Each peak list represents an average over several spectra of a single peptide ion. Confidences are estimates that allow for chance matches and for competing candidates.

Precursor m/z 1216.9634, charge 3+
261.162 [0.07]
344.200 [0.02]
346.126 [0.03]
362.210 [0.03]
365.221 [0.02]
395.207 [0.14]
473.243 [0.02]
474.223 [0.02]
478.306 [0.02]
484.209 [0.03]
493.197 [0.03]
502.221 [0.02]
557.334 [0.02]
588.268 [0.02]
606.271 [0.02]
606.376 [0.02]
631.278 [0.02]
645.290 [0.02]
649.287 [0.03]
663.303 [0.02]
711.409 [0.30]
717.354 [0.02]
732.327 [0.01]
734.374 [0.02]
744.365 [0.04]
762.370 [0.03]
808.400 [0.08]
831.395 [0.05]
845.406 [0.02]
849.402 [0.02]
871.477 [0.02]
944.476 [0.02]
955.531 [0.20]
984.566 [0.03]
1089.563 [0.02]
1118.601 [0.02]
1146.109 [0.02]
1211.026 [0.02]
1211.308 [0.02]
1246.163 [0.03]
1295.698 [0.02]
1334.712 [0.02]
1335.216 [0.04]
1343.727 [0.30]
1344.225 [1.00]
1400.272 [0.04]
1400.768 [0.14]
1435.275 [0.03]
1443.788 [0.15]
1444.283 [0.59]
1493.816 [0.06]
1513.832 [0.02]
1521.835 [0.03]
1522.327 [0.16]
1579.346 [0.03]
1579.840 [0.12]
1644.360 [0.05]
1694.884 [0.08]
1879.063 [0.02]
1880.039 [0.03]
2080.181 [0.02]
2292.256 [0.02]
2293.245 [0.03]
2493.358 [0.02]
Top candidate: IFTEDGVSIPVTVIEVEAN(+0.98)RVTQVKDLANDGYR
Match confidence: 85%
Lower-ranked matches: n/a
Mods: deamidation on N19
Monoisotopic mass: 3647.8683 Da
Source protein: Large ribosomal subunit protein uL3 (rplC, P60438)
Taxon: Escherichia coli
Residues whose order the peaks leave open: I1-F2, T12-V13, E15-D26, L27-D30, G31-R33
Labelled peaks: 261.162 [b2], 344.200 [b3-H2O], 346.126 [internal TED], 362.210 [b3], 395.207 [y3], 473.243 [b4-H2O], 493.197 [y4-NH3], 588.268 [b5-H2O], 606.271 [b5], 645.290 [b6-H2O], 663.303 [b6], 734.374 [a7], 744.365 [b7-H2O], 762.370 [b7], 808.400 [y7], 831.395 [b8-H2O], 849.402 [b8], 944.476 [b9-H2O], 1089.563 [y19^2], 1146.109 [y20^2], 1211.308 [precursor-NH3^3], 1246.163 [y22^2], 1295.698 [y23^2], 1335.216 [y24-H2O^2], 1344.225 [y24^2], 1400.768 [y25^2], 1435.275 [y26-H2O^2], 1444.283 [y26^2], 1493.816 [y27^2], 1513.832 [y28-NH3^2], 1522.327 [y28^2], 1579.840 [y29^2], 1644.360 [y30^2], 1694.884 [y31^2]

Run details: Organism(s): Escherichia coli. Ions fragmented via HCD.